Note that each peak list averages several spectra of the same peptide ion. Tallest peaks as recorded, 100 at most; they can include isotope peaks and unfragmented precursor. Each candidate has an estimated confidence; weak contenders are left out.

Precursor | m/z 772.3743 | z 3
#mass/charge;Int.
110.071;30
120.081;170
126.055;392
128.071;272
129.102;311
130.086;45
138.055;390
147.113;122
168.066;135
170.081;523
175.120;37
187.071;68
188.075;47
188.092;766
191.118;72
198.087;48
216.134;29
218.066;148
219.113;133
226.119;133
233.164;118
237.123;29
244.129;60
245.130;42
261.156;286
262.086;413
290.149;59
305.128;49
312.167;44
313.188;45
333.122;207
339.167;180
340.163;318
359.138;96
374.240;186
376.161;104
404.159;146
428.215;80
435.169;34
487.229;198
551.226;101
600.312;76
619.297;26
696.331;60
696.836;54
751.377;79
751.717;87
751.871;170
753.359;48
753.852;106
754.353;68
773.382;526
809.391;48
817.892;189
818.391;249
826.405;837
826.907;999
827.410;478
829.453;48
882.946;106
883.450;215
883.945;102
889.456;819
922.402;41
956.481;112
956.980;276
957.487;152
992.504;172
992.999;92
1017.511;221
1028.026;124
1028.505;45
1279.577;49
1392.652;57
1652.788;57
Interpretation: GGM[Oxidation]AAFIPSKDEEHNNQVLNK, 90%
Modifications: oxidation on M3 | Calculated mass: 2314.1012 Da | Matched intensity: 48% | Bond coverage: 10 of 20 | Order not fixed by the main ion series: G2-M3, P8-H14, N15-V18
Explained peaks: 826.907 is y14(2+) isotope, 826.405 is y14(2+), 827.410 is y14(2+) 2nd isotope, 262.086 is b3, 340.163 is b5-64, 129.102 is y1-18, 261.156 is y2, 818.391 is y14-17(2+) isotope, 883.450 is y15(2+) isotope, 333.122 is b4, 487.229 is b6-64, 817.892 is y14-17(2+), 374.240 is y3, 120.081 is immonium F, 404.159 is b5, 147.113 is y1, 956.481 is y16(2+), 882.946 is y15(2+), 376.161 is a5, 883.945 is y15(2+) 2nd isotope, 551.226 is b6, 428.215 is PSKD internal, 600.312 is b7-64, 244.129 is y2-17, 290.149 is AAF internal, 305.128 is a4, 198.087 is b3-64, 829.453 is y7, 753.359 is y20(3+), 313.188 is PSK internal, 130.086 is y1-17, 110.071 is immonium H

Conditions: The specimen is from Escherichia coli. Fragmentation type: HCD.